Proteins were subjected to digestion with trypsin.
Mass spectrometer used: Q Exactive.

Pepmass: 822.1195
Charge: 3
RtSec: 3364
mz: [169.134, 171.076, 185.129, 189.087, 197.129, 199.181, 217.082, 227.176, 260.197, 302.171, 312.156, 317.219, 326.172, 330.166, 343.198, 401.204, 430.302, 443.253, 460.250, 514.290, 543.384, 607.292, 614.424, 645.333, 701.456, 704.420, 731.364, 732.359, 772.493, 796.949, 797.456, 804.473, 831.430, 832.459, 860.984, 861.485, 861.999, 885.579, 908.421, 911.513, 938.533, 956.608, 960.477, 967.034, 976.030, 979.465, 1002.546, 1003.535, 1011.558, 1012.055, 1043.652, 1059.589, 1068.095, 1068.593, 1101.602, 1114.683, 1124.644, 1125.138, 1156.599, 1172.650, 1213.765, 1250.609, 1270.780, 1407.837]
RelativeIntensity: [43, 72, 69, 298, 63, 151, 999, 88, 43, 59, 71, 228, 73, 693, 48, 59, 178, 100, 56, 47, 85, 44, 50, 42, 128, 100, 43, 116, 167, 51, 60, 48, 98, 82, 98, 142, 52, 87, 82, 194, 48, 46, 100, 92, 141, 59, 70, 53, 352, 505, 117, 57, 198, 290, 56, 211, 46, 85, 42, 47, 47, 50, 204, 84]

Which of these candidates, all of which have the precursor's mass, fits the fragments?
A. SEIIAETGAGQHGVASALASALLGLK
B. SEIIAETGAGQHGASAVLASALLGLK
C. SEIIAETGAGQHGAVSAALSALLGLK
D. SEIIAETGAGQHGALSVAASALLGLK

The answer is SEIIAETGAGQHGVASALASALLGLK, option A. Matched b and y ions by option: 26 for A, 23 for B, 24 for C and 22 for D.

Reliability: 99%
Peak assignments: int IA 185.13, a(2)+ 189.09, int II-CO 199.18, b(2)+ 217.08, int II 227.18, y(2)+ 260.20, a(3)+ 302.17, b(3)-H2O+ 312.16, y(3)+ 317.22, b(3)+ 330.17, int ASAL 343.20, y(4)+ 430.30, b(4)+ 443.25, b(5)+ 514.29, y(5)+ 543.38, y(6)+ 614.42, y(7)+ 701.46, y(15)++ 704.42, y(8)+ 772.49, y(17)++ 796.95, y(17)++ isotope 797.46, y(19)++ 860.98, y(19)++ isotope 861.49, y(9)+ 885.58, y(20)++ 911.51, y(10)+ 956.61, y(21)-H2O++ 967.03, y(21)++ 976.03, y(22)-H2O++ 1002.55, y(22)++ 1011.56, y(22)++ isotope 1012.06, y(11)+ 1043.65, y(23)-NH3++ 1059.59, y(23)++ 1068.10, y(23)++ isotope 1068.59, y(12)+ 1114.68, y(24)++ 1124.64, y(24)++ isotope 1125.14, y(13)+ 1213.77, y(14)+ 1270.78, y(15)+ 1407.84